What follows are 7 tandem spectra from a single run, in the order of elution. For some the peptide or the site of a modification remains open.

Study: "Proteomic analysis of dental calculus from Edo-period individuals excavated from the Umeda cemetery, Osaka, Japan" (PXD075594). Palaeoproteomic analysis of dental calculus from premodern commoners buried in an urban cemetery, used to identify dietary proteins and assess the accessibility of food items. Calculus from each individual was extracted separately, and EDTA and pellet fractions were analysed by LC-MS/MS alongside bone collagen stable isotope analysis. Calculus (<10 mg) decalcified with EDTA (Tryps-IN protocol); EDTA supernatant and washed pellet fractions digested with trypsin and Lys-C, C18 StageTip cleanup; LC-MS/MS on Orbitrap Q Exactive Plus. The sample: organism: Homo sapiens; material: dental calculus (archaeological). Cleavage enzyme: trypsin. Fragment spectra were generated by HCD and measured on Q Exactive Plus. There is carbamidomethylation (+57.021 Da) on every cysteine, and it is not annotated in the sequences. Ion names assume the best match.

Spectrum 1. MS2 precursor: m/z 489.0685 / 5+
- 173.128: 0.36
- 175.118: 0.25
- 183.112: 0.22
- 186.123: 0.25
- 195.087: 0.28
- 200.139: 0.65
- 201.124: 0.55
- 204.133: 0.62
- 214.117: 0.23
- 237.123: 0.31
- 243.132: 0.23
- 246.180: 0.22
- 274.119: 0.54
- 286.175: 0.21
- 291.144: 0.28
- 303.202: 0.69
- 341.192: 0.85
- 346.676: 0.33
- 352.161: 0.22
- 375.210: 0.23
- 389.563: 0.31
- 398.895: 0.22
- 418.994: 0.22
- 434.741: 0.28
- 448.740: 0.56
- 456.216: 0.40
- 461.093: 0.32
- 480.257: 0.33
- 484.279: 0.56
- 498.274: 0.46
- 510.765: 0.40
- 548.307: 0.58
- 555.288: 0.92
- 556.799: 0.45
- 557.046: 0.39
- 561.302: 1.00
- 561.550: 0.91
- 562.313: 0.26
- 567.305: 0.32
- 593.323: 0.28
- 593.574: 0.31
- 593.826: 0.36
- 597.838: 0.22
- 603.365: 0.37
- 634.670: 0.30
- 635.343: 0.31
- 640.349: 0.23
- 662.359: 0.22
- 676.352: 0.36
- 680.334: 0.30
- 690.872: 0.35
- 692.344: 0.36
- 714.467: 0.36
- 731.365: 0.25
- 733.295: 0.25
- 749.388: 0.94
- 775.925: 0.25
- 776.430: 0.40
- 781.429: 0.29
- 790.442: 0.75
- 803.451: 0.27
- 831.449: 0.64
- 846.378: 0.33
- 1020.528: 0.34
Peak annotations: y2 = 204.133; y3 = 341.192; y4 = 456.216; y5 = 555.288; y6 = 692.344; y6++ = 346.676; y10 = 1020.528; y10++ = 510.765; y11++ = 567.305; b2 = 200.139; b9++ = 548.307; b10++ = 597.838; b10+++ = 398.895; b14++ = 790.442; y2-H2O = 186.123; y7-H2O = 731.365; b2-NH3 = 183.112; b14-H2O++ = 781.429; int(HVD) = 352.161
Ranking:
#1 AKFERTKPHVNIGTIGHVDHGK (99%)
Error: -1.1 ppm

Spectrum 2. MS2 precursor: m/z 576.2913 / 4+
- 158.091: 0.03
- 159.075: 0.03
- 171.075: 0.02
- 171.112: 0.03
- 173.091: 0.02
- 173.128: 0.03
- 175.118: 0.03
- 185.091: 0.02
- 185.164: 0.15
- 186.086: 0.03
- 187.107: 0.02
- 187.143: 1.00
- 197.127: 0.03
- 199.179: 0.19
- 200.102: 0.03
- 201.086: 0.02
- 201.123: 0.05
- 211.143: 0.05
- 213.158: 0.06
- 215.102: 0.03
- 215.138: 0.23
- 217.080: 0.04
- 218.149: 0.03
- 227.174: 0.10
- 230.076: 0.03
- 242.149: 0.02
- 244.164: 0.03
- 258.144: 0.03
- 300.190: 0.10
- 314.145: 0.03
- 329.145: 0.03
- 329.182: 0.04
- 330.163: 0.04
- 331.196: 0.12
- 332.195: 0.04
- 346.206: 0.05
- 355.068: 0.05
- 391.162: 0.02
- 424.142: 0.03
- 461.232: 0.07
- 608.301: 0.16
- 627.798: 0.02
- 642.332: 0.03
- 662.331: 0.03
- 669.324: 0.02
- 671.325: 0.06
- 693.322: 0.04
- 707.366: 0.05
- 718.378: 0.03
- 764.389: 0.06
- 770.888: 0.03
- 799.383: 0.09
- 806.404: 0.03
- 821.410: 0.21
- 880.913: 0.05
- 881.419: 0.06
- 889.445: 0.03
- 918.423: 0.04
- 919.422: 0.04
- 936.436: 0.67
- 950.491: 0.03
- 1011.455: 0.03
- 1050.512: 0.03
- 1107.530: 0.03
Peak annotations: y3 = 331.196; y7 = 718.378; y11 = 1050.512; y12 = 1107.530; y14++ = 671.325; y18++ = 799.383; y19++ = 880.913; b2 = 227.174; y4-NH3++ = 215.102; y14-H2O++ = 662.331; a2 = 199.179; y19++ isotope = 881.419
Ranking:
#1 IIVDTYGGAAPHGGGAFSGKDPSK (90%)
Error: -1.2 ppm

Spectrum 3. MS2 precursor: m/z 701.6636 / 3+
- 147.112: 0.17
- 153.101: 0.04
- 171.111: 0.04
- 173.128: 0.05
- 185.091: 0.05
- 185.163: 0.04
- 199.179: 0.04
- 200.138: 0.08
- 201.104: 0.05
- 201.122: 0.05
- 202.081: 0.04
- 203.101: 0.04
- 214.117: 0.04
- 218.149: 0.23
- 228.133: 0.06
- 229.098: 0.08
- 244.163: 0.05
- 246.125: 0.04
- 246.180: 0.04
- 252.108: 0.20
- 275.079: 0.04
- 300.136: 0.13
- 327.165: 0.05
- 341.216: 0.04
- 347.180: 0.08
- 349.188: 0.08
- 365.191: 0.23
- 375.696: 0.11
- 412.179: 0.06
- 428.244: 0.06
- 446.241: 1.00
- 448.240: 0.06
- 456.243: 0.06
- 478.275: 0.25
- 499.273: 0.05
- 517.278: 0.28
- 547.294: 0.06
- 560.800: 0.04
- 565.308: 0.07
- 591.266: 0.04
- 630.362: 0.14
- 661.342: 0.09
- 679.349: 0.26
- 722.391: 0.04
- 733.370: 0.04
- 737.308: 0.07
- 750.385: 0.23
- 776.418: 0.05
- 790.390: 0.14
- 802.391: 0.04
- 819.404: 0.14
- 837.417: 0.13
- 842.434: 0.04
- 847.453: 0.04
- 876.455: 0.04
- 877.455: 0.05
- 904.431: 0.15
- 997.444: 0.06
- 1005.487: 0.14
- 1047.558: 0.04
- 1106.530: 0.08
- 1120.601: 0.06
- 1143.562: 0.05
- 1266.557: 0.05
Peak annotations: y1 = 147.112; y2 = 218.149; y3 = 349.188; y4 = 446.241; y5 = 517.278; y6 = 630.362; y7 = 790.390; y8 = 904.431; y9 = 1005.487; y10 = 1106.530; y11 = 1266.557; b2 = 252.108; b3 = 365.191; b4 = 478.275; b5 = 565.308; b6 = 679.349; b7 = 750.385; b7++ = 375.696; b8 = 837.417; b9 = 997.444; b13++ = 737.308; y2-H2O = 200.138; y2-NH3 = 201.122; b3-H2O = 347.180; b5-H2O = 547.294; b6-H2O = 661.342; b8-H2O = 819.404; b11-H2O++ = 591.266; a7 = 722.391; int(TT-H2O) = 185.091; int(PM-CO) = 201.104; int(SN) = 202.081; int(TT) = 203.101; int(NI) = 228.133; int(PM) = 229.098; int(NC) = 275.079; int(APM) = 300.136; int(NII) = 341.216
Ranking:
#1 HNIISNASCTTNCLAPMAK (99%)
Error: -0.8 ppm

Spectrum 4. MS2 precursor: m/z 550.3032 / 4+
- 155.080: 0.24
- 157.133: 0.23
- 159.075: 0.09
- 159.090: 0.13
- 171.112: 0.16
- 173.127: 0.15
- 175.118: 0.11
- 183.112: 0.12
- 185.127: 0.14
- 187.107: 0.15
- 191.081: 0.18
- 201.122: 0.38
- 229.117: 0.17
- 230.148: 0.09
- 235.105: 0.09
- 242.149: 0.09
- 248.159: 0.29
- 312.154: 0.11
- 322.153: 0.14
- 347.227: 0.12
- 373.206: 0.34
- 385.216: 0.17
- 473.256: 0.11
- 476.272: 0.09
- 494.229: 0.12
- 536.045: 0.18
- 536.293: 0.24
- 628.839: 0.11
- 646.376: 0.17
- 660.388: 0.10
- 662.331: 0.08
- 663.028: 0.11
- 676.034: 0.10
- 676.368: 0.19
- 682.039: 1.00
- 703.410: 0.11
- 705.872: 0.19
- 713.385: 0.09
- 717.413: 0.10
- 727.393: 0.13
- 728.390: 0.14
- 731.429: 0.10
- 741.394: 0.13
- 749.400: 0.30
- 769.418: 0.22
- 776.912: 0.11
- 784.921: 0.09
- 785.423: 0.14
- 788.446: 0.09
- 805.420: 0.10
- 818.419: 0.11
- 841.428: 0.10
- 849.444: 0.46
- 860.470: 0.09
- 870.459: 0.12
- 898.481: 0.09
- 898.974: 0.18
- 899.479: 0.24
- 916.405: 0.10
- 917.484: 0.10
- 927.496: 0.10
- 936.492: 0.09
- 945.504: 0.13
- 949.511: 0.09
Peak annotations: y2 = 248.159; y3 = 347.227; y4 = 476.272; y6 = 646.376; y7 = 717.413; y8 = 788.446; y19+++ = 663.028; y20+++ = 682.039; y21++++ = 536.045; b2 = 155.080; b14++ = 705.872; b15++ = 741.394; b16++ = 776.912; b17++ = 805.420; y2-H2O = 230.148; y9-NH3 = 899.479; b19-H2O++ = 917.484; int(AGL) = 242.149; y21++++ isotope = 536.293
Ranking:
#1 GPGSGRETAIRSLQAAGLEVTK (90%)
Error: +1.0 ppm

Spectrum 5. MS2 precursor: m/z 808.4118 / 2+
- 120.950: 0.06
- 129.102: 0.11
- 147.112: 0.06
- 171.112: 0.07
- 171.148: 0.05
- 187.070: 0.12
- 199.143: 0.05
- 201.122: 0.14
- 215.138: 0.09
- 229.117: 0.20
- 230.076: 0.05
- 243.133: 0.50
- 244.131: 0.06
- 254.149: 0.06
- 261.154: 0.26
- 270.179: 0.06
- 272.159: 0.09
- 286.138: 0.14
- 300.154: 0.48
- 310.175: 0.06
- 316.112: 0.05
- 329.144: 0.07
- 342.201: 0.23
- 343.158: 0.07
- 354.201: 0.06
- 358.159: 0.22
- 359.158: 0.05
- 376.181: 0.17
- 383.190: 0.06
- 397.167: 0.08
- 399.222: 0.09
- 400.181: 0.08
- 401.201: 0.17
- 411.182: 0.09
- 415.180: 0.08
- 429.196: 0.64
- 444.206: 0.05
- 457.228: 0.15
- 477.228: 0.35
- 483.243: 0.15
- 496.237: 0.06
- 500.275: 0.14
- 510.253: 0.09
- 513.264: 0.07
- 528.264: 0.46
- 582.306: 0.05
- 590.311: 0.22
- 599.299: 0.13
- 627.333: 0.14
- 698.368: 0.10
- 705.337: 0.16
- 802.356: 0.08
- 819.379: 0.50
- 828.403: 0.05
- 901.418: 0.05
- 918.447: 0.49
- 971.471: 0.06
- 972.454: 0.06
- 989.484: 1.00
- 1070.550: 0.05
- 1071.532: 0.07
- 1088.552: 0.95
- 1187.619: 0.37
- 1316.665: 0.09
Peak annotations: y1 = 147.112; y2 = 261.154; y3 = 376.181; y4 = 477.228; y5 = 590.311; y6 = 705.337; y7 = 819.379; y8 = 918.447; y9 = 989.484; y10 = 1088.552; y11 = 1187.619; y12 = 1316.665; b2 = 187.070; b3 = 300.154; b4 = 429.196; b5 = 528.264; b6 = 627.333; b7 = 698.368; y1-H2O = 129.102; y2-NH3 = 244.131; y3-NH3 = 359.158; y7-NH3 = 802.356; y8-NH3 = 901.418; y9-H2O = 971.471; y9-NH3 = 972.454; y10-H2O = 1070.550; y10-NH3 = 1071.532; b4-H2O = 411.182; b5-H2O = 510.253; a3 = 272.159; a4 = 401.201; int(VA) = 171.112; int(VV-CO) = 171.148; int(VV) = 199.143; int(DL-CO) = 201.122; int(LT) = 215.138; int(DL) = 229.117; int(ND) = 230.076; int(LE) = 243.133; int(VVA) = 270.179; int(VND) = 329.144; int(LEV) = 342.201; int(NDL) = 343.158; int(DLE) = 358.159; int(EVVA) = 399.222; int(AVND) = 400.181; int(NDLT) = 444.206; int(DLEV) = 457.228
Ranking:
#1 ADLEVVAVNDLTDNK (50%)
#2 ADIEVVAVNDLTDNK (50%)

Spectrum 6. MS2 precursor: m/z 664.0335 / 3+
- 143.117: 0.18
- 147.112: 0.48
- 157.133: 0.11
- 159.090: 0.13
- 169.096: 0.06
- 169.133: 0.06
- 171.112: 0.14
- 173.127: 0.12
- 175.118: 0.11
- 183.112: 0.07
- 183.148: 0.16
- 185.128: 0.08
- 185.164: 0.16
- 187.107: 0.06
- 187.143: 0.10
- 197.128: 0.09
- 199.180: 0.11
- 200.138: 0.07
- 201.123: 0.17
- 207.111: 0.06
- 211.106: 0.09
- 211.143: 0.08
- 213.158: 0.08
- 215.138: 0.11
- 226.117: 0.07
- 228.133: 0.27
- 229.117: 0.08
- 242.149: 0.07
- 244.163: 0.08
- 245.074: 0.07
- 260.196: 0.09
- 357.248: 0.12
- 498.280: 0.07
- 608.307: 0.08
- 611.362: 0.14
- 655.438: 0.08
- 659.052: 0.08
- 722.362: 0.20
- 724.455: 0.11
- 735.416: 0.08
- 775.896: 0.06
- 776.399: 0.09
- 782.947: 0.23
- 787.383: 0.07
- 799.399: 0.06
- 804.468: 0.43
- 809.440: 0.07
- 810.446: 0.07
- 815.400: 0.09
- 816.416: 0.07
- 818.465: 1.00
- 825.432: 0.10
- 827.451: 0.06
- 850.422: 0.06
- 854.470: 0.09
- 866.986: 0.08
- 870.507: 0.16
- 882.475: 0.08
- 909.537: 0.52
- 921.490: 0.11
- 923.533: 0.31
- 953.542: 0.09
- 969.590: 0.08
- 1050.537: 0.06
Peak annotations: y1 = 147.112; y8 = 870.507; y9 = 969.590; y14++ = 775.896; y15++ = 825.432; b2 = 228.133; y2-NH3 = 201.123; y15-H2O++ = 816.416; b2-NH3 = 211.106; a2 = 200.138; y14++ isotope = 776.399
Ranking:
#1 VQIVGDDFFVTNPARLAK (80%)

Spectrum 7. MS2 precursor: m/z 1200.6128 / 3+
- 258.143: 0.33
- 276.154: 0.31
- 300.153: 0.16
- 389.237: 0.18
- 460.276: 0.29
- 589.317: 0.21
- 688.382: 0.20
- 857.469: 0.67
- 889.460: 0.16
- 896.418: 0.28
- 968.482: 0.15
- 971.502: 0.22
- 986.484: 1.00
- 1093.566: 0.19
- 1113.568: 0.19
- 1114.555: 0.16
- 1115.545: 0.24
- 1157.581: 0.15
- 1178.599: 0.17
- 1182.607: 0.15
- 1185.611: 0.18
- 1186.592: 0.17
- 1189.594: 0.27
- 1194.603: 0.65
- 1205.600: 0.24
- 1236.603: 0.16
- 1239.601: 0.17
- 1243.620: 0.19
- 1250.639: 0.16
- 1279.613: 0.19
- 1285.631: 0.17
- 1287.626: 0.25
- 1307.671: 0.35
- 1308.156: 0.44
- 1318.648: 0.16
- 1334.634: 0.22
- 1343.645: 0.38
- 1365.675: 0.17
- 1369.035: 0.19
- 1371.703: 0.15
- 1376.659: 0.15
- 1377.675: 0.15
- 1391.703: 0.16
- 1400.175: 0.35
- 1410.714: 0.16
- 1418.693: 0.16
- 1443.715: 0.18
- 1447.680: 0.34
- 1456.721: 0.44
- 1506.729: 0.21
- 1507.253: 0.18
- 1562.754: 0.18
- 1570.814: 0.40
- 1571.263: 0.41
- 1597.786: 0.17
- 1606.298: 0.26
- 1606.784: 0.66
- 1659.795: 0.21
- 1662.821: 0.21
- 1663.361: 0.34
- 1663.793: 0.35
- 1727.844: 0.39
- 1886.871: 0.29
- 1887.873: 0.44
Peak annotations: y2 = 276.154; y3 = 389.237; y4 = 460.276; y5 = 589.317; y6 = 688.382; y15++ = 857.469; y24++ = 1307.671; b10 = 986.484; b11 = 1115.545; b14 = 1376.659; b15 = 1447.680; b19 = 1886.871; b26++ = 1343.645; b27++ = 1400.175; b28++ = 1456.721; b31++ = 1606.298; b32++ = 1662.821; y2-H2O = 258.143; b10-H2O = 968.482; b26-H2O++ = 1334.634; b31-NH3++ = 1597.786; p-H2O+++ = 1194.603; int(VEA) = 300.153; b19 isotope = 1887.873
Ranking:
#1 ERGLSTGLGDEGGFAPNLDSNREALELIVEAIEK (90%)
Error: +1.4 ppm